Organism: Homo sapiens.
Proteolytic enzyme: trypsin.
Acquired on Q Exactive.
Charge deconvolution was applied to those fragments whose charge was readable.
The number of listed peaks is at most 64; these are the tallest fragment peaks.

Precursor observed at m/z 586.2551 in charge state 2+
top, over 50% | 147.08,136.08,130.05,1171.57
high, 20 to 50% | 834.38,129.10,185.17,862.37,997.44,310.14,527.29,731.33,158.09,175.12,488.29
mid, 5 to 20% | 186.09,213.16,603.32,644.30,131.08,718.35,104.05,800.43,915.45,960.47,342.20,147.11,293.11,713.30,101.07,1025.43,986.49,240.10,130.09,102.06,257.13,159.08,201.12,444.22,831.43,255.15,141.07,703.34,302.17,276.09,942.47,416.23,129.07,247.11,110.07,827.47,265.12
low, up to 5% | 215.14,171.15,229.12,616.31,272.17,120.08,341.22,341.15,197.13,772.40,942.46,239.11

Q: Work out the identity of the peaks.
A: 147.08 (y1) | 136.08 (Imm-Y) | 130.05 (y1-NH3) | 834.38 (a8) | 862.37 (b8) | 997.44 (a9) | 310.14 (y2) | 731.33 (b7) | 644.30 (b6) | 104.05 (Imm-M) | 293.11 (y2-NH3) | 101.07 (Imm-Q) | 1025.43 (b9) | 102.06 (Imm-E) | 444.22 (b4) | 703.34 (a7) | 416.23 (a4) | 129.07 (y1-H2O) | 616.31 (a6)

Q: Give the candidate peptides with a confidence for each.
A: SRAEAESMYQ, 99%

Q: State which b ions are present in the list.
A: b4, b6, b7, b8 and b9.

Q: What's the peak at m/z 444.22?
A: m/z 444.22: b4, the first 4 residues (SRAE), charge 1+.